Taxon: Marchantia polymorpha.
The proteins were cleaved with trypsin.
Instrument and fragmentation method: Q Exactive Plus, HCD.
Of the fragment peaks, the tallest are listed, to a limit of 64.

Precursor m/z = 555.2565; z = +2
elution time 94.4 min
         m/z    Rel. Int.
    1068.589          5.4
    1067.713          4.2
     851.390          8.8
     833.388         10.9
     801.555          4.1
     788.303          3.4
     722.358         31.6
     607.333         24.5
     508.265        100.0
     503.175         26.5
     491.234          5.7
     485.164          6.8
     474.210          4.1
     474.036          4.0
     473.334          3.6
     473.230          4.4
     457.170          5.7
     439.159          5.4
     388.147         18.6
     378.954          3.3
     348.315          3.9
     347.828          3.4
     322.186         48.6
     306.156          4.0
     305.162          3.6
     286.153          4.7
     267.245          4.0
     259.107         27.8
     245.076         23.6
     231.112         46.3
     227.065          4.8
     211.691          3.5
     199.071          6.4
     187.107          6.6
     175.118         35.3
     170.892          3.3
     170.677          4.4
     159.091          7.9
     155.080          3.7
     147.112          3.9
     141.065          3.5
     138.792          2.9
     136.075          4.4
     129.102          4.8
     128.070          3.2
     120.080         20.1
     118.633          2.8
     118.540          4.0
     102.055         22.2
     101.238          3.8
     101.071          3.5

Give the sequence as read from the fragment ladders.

The neutral mass of the precursor (m/z 555.2565, 2+) is 1108.498 Da.

y series, read from the C-terminus, starting from water plus a proton (19.018):
y1 175.118: +156.100 = R
y2 322.186: +147.068 = F
y3 508.265: +186.079 = W
y4 607.333: +99.068 = V
y5 722.358: +115.025 = D
Taking the last y ion from MH+ leaves 387.15 = residues left unassigned

For the b series, read from the N-terminus and start from a proton (1.007):
b2 259.107: +258.100 = perhaps E + E
b3 388.147: +129.040 = E
b4 503.175: +115.028 = D

Putting the steps together: <258.100>EDVWFR. This is not a full sequence.

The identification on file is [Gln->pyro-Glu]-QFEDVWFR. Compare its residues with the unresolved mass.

Gap 258.100 -> [Gln->pyro-Glu]-QF (258.100)
Calculated mass 1108.498 Da; observed 1108.498 Da.

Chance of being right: 99%
Peaks accounted for:
* 508.265 = y3
* 322.186 = y2
* 231.112 = a2
* 175.118 = y1
* 722.358 = y5
* 259.107 = b2
* 503.175 = b4
* 607.333 = y4
* 245.076 = int(ED)
* 102.055 = imm E
* 120.080 = imm F
* 388.147 = b3
* 833.388 = y6-H2O
* 159.091 = imm W
* 485.164 = b4-H2O
* 491.234 = y3-NH3
* 227.065 = int(ED-H2O)
* 286.153 = int(VW)
* 305.162 = y2-NH3
* 101.071 = imm Q